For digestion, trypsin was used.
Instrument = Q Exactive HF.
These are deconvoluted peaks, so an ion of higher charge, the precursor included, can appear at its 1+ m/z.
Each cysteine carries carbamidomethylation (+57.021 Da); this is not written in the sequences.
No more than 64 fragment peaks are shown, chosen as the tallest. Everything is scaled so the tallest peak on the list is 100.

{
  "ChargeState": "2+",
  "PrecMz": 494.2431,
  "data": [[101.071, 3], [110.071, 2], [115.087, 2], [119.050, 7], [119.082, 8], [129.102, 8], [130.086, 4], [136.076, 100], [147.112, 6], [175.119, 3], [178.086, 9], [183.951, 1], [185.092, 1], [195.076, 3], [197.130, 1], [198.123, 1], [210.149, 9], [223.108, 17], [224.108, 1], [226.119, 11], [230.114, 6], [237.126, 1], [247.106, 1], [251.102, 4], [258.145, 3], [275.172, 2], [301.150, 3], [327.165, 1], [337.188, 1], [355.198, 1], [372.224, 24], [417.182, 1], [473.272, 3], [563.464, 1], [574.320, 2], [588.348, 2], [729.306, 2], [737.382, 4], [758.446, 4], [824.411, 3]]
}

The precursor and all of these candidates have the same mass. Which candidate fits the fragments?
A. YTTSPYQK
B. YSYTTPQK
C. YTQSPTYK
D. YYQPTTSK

Choose B, YSYTTPQK. Ion matches (b and y): 3 for A, 8 for B, 2 for C and 2 for D.

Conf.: 99%
Marked peaks:
147.11: y1 +K
275.17: y2 +Q
372.22: y3 +P
473.27: y4 +T
574.32: y5 +T
737.38: y6 +Y
824.41: y7 +S
251.10: b2 +YS
129.10: y1-H2O
130.09: y1-NH3
258.15: y2-NH3
355.20: y3-NH3
223.11: a2
198.12: internal PQ-CO
226.12: internal PQ
327.17: internal TPQ
101.07: imm Q
136.08: imm Y